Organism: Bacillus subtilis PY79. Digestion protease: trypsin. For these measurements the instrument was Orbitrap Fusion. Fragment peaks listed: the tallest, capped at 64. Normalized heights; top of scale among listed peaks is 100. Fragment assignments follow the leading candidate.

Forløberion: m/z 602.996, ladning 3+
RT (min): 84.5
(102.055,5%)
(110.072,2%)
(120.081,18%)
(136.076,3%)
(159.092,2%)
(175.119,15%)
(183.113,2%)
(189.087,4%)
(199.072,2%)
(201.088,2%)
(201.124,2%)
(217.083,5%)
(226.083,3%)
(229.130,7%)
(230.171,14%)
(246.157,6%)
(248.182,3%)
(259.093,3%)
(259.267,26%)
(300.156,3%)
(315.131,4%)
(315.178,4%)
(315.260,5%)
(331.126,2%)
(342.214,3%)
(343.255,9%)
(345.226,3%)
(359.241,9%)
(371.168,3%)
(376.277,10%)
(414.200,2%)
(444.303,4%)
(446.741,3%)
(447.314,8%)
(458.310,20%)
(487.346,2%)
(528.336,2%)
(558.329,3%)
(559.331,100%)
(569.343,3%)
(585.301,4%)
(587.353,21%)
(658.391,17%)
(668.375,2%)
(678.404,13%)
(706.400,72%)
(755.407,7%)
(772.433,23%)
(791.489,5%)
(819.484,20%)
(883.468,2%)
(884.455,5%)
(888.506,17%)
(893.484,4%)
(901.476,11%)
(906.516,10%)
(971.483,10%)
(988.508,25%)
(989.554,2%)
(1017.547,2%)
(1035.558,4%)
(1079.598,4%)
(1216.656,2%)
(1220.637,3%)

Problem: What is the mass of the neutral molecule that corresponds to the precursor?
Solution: 1805.966 Da, where the mass equals 3 times (m/z − 1.00728).

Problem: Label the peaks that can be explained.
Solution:
175.119  y1
246.157  y2
359.241  y3
458.310  y4
587.353  y5
658.391  y6
772.433  y7
901.476  y8
988.508  y9
343.255  b1
444.303  b2
559.331  b3
706.400  b4
819.484  b5
906.516  b6
1035.558  b7
1220.637  b9
229.130  y2-NH3
342.214  y3-NH3
569.343  y5-H2O
755.407  y7-NH3
883.468  y8-H2O
884.455  y8-NH3
971.483  y9-NH3
888.506  b6-H2O
1017.547  b7-H2O
315.260  a1
678.404  a4
791.489  a5
183.113  internal LS-H2O
189.087  internal TD-CO
199.072  internal TD-H2O
201.088  internal AE
201.124  internal LS
217.083  internal TD
300.156  internal AEV
315.131  internal ENA
331.126  internal SEN
414.200  internal NAEV
102.055  immonium E
120.081  immonium F
230.171  intact tag

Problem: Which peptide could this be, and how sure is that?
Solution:
#1 [TMT6plex]-ITDFLSENAEVIAR - high, 99%

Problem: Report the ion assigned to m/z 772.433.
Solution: The ion y7 gives the peak at m/z 772.433; it corresponds to the last 7 residues (NAEVIAR), charge 1+.